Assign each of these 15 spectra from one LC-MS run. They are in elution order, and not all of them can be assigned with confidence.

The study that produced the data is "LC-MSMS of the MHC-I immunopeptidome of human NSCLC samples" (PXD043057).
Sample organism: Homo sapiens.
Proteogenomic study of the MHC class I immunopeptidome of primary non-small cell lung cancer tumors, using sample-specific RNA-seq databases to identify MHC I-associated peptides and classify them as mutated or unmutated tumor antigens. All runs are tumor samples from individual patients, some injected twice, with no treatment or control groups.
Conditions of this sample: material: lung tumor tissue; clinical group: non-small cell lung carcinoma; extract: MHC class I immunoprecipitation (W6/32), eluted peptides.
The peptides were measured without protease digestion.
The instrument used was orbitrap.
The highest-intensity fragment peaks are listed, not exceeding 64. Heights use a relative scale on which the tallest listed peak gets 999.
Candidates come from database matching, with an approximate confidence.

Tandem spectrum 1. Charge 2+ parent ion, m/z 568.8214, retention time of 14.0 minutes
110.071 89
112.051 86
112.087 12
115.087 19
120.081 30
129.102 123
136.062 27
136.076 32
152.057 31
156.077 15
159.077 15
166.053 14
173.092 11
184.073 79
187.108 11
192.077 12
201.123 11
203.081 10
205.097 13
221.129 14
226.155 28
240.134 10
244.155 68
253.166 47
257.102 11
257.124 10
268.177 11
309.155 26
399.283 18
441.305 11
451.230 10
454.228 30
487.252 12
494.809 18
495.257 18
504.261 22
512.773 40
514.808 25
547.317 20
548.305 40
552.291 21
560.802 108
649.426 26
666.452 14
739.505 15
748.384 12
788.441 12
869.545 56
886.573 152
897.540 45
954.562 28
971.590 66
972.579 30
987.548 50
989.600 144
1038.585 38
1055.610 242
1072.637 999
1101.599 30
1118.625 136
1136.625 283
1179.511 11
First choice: KRRPKTFGM(ox)
Probability: 90%
Residues whose order the peaks leave open: K1-R3, P4-K5, T6-G8
Peaks accounted for: imm R-NH3 = 112.087; imm F = 120.081; y2-CH4SO = 159.077; y1 = 166.053; b2-NH3 = 268.177; b3 = 441.305; b5-NH3 = 649.426; b5 = 666.452; y7-CH4SO = 788.441; b7-NH3 = 897.540; b8-NH3 = 954.562; b8 = 971.590

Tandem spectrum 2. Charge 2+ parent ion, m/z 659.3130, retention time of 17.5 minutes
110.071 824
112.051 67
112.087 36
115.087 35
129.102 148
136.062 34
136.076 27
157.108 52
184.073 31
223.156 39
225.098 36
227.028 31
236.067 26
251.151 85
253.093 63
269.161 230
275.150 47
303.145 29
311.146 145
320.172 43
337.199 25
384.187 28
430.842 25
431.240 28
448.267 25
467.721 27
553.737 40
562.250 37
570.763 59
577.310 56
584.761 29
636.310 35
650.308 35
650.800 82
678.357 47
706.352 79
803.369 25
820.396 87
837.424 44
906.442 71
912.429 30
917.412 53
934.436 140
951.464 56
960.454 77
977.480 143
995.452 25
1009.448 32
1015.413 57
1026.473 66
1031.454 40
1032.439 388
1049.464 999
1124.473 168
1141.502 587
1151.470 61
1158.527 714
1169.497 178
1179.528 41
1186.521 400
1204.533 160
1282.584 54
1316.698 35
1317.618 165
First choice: RYKEENNDHL
Probability: 99%
Residues whose order the peaks leave open: R1-Y2
Peaks accounted for: imm H = 110.071; imm R-NH3 = 112.087; imm Y = 136.076; int. DH-CO = 225.098; y2-H2O = 251.151; int. DH = 253.093; y2 = 269.161; b2-NH3 = 303.145; b2 = 320.172; y3 = 384.187; b3-NH3 = 431.240; b3 = 448.267; b7 2+ = 467.721; b4 = 577.310; b9-H2O 2+ = 584.761; precursor-H2O 2+ = 650.308; precursor-NH3 2+ = 650.800; a5 = 678.357; b5 = 706.352; b6-NH3 = 803.369; b6 = 820.396; a7 = 906.442; b7-NH3 = 917.412; b7 = 934.436; b8-H2O = 1031.454; b8-NH3 = 1032.439; b8 = 1049.464; a9 = 1158.527; b9-NH3 = 1169.497; b9 = 1186.521; precursor = 1317.618

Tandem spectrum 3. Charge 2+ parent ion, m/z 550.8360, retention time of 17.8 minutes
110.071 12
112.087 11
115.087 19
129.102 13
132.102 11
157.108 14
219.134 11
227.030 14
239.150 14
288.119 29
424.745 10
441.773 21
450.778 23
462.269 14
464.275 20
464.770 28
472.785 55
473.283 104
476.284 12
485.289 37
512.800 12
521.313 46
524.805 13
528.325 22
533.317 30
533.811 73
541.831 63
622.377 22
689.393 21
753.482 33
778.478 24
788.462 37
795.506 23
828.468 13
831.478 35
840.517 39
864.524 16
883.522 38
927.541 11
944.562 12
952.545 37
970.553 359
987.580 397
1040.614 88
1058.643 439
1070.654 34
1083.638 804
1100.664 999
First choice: RRVVQRSSL
Probability: 90%
Residues whose order the peaks leave open: V4-Q5
Peaks accounted for: imm R-NH3 = 112.087; y1 = 132.102; y2 = 219.134; b7 2+ = 441.773; y4 = 462.269; y8-NH3 2+ = 464.275; y8 2+ = 472.785; b8-H2O 2+ = 476.284; b8 2+ = 485.289; precursor-H2O 2+ = 541.831; b5-NH3 = 622.377; y6 = 689.393; b6-NH3 = 778.478; y7 = 788.462; b6 = 795.506; b7-H2O = 864.524; y8-NH3 = 927.541; y8 = 944.562; b8-NH3 = 952.545; precursor = 1100.664

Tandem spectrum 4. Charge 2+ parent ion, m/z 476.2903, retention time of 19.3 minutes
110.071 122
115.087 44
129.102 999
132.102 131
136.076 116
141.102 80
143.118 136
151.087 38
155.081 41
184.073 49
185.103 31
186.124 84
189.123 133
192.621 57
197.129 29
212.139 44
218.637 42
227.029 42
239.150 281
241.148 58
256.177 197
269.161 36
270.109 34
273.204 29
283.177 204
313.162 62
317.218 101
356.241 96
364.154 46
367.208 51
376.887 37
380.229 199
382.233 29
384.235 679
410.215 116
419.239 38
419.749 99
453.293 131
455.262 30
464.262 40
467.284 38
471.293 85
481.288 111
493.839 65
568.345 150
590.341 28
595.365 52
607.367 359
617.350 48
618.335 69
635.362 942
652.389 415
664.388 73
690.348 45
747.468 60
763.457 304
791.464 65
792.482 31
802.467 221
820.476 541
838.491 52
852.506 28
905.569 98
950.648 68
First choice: VRQPPGKGL
Probability: 99%
Residues whose order the peaks leave open: P5-G6
Peaks accounted for: y1 = 132.102; int. PG = 155.081; int. GK = 186.124; y2 = 189.123; b2-NH3 = 239.150; b4 2+ = 241.148; b2 = 256.177; int. PGK = 283.177; y3 = 317.218; a3 = 356.241; b3-NH3 = 367.208; int. PPGK = 380.229; b7 2+ = 382.233; b3 = 384.235; a4 = 453.293; b4-NH3 = 464.262; precursor-H2O 2+ = 467.284; y5 = 471.293; b4 = 481.288; y6 = 568.345; a6 = 607.367; b6-H2O = 617.350; b6-NH3 = 618.335; b6 = 635.362; b7 = 763.457; a8 = 792.482; b8-H2O = 802.467; b8 = 820.476; y8 = 852.506

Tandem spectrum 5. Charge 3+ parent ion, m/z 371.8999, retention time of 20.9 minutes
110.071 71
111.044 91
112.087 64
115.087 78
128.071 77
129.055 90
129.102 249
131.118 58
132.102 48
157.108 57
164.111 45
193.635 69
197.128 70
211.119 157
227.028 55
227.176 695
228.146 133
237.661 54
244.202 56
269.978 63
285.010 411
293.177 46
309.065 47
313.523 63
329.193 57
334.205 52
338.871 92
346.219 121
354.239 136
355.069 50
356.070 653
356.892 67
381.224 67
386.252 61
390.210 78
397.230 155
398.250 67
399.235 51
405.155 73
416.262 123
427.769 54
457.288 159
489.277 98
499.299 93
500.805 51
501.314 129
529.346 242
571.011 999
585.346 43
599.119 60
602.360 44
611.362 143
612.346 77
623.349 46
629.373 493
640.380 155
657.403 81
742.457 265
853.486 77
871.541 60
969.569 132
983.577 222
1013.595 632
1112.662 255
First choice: ARTKQLRQL
Probability: 90%
Residues whose order the peaks leave open: A1-R2
Peaks accounted for: imm R-NH3 = 112.087; y1 = 132.102; b2-NH3 = 211.119; b2 = 228.146; b5 2+ = 293.177; b3 = 329.193; y3-H2O = 398.250; y3-NH3 = 399.235; y3 = 416.262; b7 2+ = 427.769; b4 = 457.288; y4 = 529.346; b5 = 585.346; y5-NH3 = 640.380; y5 = 657.403

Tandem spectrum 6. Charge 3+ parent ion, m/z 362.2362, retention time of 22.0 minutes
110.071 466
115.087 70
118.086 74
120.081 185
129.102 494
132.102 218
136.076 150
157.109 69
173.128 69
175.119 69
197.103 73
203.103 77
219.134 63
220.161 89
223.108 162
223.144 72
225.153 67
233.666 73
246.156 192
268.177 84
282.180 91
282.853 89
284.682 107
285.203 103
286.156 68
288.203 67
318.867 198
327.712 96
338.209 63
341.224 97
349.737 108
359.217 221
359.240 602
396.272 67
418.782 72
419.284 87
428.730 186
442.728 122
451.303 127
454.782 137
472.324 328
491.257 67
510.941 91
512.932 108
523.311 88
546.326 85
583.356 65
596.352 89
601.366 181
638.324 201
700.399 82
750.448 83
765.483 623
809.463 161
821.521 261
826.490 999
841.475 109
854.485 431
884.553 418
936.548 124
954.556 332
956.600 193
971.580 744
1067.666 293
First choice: KRKAEIARL
Probability: 99%
Residues whose order the peaks leave open: K3-A4
Peaks accounted for: y1 = 132.102; b4-H2O 2+ = 233.666; b2-NH3 = 268.177; b2 = 285.203; y2 = 288.203; y3 = 359.240; b3-NH3 = 396.272; y4 = 472.324; y5-H2O = 583.356; b5-NH3 = 596.352; y5 = 601.366; y8 = 956.600

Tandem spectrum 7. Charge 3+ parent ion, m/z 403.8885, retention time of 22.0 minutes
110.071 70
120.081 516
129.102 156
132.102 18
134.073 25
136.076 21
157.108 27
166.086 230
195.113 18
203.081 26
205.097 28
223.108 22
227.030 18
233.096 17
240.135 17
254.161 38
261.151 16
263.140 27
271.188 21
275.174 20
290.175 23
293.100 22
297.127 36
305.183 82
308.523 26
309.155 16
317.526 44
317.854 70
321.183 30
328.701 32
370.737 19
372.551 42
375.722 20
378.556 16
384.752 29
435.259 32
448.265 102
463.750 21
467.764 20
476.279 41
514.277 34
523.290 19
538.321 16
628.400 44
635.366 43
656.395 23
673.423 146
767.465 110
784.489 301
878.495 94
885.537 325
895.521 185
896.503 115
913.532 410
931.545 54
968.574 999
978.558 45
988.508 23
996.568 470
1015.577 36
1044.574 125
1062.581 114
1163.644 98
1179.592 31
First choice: RRKNTKEMF
Probability: 99%
Residues whose order the peaks leave open: K3-T5
Peaks accounted for: imm F = 120.081; b2 2+ = 157.108; y1 = 166.086; y2 = 297.127; b5 2+ = 328.701; b7-H2O 2+ = 448.265; b8-NH3 2+ = 514.277; b4-NH3 = 538.321; a5 = 628.400; b5 = 656.395; b6-NH3 = 767.465; b6 = 784.489; a7 = 885.537; b7-H2O = 895.521; b7-NH3 = 896.503; b7 = 913.532; b8 = 1044.574

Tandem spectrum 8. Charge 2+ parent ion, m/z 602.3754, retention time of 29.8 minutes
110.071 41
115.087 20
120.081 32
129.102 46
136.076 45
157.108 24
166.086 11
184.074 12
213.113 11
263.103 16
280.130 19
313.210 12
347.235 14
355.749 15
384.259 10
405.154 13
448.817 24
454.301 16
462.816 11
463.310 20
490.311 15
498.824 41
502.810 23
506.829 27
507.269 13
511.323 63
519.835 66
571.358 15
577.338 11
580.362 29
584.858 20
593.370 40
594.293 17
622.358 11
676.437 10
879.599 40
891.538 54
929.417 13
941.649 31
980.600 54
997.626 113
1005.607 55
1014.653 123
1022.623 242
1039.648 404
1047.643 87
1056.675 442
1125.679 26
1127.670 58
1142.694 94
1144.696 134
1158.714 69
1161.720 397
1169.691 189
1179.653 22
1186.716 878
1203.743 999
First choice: RRLRKTLNF
Probability: 90%
Residues whose order the peaks leave open: L3-R4, T6-L7
Peaks accounted for: imm F = 120.081; y1 = 166.086; y2-NH3 = 263.103; y2 = 280.130; b2 = 313.210; b5-NH3 2+ = 347.235; b5 2+ = 355.749; b7-NH3 2+ = 454.301; b7 2+ = 462.816; b8-NH3 2+ = 511.323; b8 2+ = 519.835; precursor-H2O 2+ = 593.370; y5 = 622.358; y7 = 891.538; y8 = 1047.643; precursor = 1203.743

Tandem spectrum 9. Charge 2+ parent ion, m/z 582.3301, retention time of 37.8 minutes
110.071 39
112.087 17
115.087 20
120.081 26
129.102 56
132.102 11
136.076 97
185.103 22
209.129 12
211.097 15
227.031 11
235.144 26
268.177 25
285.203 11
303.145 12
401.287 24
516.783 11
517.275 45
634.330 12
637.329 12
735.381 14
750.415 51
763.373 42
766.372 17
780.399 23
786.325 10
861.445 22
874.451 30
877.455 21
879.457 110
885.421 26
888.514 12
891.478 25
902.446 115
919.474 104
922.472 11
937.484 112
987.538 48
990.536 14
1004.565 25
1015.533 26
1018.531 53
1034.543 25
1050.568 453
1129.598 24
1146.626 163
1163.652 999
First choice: KREGYERLL
Probability: 99%
Residues whose order the peaks leave open: K1-R2, G4-Y5
Peaks accounted for: imm R-NH3 = 112.087; y1 = 132.102; imm Y = 136.076; b2-NH3 = 268.177; b2 = 285.203; y3 = 401.287; b8 2+ = 516.783; b5 = 634.330; a6 = 735.381; y6 = 750.415; b6 = 763.373; y7-H2O = 861.445; y7 = 879.457; a7 = 891.478; b7-NH3 = 902.446; b7 = 919.474; b8-NH3 = 1015.533; y8-NH3 = 1018.531; precursor = 1163.652

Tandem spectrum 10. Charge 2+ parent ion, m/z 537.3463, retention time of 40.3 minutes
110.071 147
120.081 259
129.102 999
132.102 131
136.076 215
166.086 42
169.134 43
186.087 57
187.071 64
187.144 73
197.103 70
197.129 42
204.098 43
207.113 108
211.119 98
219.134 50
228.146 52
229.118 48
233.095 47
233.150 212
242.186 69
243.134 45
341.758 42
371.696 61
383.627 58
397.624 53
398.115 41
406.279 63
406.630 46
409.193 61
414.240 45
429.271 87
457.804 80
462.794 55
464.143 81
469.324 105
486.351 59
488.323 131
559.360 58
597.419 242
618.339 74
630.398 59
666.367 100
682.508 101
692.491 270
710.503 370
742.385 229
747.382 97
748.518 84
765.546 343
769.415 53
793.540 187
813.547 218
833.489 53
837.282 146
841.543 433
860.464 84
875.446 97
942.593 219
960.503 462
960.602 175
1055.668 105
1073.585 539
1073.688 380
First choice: ARLKKLMTI
Probability: 99%
Residues whose order the peaks leave open: A1-R2, L3-K4
Peaks accounted for: y1 = 132.102; b2-NH3 = 211.119; b2 = 228.146; y2 = 233.150; b8-H2O 2+ = 462.794; b4 = 469.324; b5 = 597.419; a6 = 682.508; b6-H2O = 692.491; b6 = 710.503; a7 = 813.547; b7 = 841.543; b8 = 942.593; precursor = 1073.688

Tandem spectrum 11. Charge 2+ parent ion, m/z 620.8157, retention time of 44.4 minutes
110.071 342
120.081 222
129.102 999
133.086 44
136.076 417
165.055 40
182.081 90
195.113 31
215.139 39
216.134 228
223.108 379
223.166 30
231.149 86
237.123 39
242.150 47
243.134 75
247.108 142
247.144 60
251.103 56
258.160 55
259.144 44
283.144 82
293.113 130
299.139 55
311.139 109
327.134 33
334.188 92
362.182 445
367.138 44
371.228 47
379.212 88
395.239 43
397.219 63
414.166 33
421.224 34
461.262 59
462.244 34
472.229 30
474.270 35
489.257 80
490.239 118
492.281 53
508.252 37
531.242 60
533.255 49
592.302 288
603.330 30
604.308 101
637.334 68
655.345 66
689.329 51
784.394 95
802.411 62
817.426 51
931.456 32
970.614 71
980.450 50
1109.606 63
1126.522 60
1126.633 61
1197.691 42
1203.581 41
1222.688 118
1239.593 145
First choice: KFYYSKIEY
Probability: 99%
Residues whose order the peaks leave open: K1-Y3, Y4-S5, I7-E8
Peaks accounted for: imm F = 120.081; imm Y = 136.076; y1 = 182.081; b2-H2O = 258.160; b2-NH3 = 259.144; y2-H2O = 293.113; b3-H2O = 421.224; b5 = 689.329; y6-H2O = 784.394; y6 = 802.411; b6 = 817.426

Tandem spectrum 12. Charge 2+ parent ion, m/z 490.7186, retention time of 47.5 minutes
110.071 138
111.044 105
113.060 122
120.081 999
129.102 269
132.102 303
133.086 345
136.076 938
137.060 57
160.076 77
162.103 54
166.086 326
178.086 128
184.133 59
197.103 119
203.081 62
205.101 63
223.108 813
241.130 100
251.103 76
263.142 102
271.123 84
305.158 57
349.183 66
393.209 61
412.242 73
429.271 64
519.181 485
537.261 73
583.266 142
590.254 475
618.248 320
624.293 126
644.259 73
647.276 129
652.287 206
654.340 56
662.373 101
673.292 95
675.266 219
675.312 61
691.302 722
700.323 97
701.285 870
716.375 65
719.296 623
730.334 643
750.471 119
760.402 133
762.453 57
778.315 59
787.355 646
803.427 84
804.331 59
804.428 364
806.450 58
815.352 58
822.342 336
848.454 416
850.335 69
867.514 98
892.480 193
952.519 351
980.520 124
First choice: SYMRGGYF
Probability: 80%
Peaks accounted for: imm F = 120.081; imm Y = 136.076; y1 = 166.086; a2 = 223.108; b2 = 251.103; a6 = 624.293; b6 = 652.287; y6 = 730.334; a7 = 787.355; b7 = 815.352

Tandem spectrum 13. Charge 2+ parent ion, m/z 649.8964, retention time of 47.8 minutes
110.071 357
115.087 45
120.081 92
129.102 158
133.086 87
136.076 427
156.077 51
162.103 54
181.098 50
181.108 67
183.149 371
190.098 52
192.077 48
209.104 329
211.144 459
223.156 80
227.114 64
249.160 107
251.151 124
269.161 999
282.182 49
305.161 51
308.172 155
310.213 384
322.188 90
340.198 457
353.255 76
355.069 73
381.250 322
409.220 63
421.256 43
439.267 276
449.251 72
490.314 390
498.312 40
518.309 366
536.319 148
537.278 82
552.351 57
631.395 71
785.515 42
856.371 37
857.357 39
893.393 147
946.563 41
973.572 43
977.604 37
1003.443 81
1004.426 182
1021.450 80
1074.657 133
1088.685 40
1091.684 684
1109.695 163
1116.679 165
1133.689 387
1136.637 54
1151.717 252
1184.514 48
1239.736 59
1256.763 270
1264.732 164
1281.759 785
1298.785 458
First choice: KYLRRLFRF
Probability: 80%
Peaks accounted for: imm F = 120.081; imm Y = 136.076; y2-NH3 = 305.161; y2 = 322.188; y6-NH3 2+ = 439.267; b7 = 977.604; b8-NH3 = 1116.679; b8 = 1133.689; precursor = 1298.785

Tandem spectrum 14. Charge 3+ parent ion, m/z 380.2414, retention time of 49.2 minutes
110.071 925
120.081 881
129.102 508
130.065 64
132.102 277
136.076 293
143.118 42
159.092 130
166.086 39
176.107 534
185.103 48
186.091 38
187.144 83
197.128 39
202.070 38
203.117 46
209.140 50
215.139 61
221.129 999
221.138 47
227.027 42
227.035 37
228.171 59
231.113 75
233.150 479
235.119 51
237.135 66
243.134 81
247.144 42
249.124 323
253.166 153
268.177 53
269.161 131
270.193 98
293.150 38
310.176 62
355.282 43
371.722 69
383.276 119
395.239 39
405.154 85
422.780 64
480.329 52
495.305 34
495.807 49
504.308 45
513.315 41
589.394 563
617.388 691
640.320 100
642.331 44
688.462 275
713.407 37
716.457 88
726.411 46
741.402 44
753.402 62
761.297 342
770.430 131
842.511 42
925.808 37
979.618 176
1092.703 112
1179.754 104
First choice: IRLPHVKYI
Probability: 99%
Residues whose order the peaks leave open: none
Peaks accounted for: imm H = 110.071; y1 = 132.102; imm Y = 136.076; b2-NH3 = 253.166; b2 = 270.193; a3 = 355.282; b3 = 383.276; b7 2+ = 422.780; b4 = 480.329; b8-H2O 2+ = 495.305; b8 2+ = 504.308; y8 2+ = 513.315; a5 = 589.394; b5 = 617.388; a6 = 688.462; b6 = 716.457

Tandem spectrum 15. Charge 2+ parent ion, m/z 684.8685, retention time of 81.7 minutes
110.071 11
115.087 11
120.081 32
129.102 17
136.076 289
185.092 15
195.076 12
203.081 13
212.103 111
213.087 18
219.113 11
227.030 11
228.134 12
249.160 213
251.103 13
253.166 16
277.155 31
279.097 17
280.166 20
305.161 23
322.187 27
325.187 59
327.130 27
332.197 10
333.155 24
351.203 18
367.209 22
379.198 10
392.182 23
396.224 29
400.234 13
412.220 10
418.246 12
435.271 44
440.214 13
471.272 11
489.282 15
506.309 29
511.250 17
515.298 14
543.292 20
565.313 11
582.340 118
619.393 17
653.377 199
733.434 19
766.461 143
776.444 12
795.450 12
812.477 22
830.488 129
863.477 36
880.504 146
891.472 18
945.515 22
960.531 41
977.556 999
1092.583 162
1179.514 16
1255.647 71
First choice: IYDPNLAFLRF
Probability: 99%
Residues whose order the peaks leave open: R10-F11
Peaks accounted for: imm F = 120.081; imm Y = 136.076; int. DP-CO = 185.092; int. PN = 212.103; int. DP = 213.087; int. AF = 219.113; int. NL = 228.134; a2 = 249.160; int. YD-CO = 251.103; b2 = 277.155; int. YD = 279.097; y2-NH3 = 305.161; y2 = 322.187; int. PNL = 325.187; int. DPN = 327.130; int. LAF = 332.197; b3 = 392.182; int. PNLA = 396.224; y3-NH3 = 418.246; y3 = 435.271; int. DPNL = 440.214; y8 2+ = 489.282; int. PNLAF = 543.292; y4-NH3 = 565.313; y4 = 582.340; y5 = 653.377; y6 = 766.461; y7-NH3 = 863.477; y7 = 880.504; y8-NH3 = 960.531; y8 = 977.556; y9 = 1092.583; y10 = 1255.647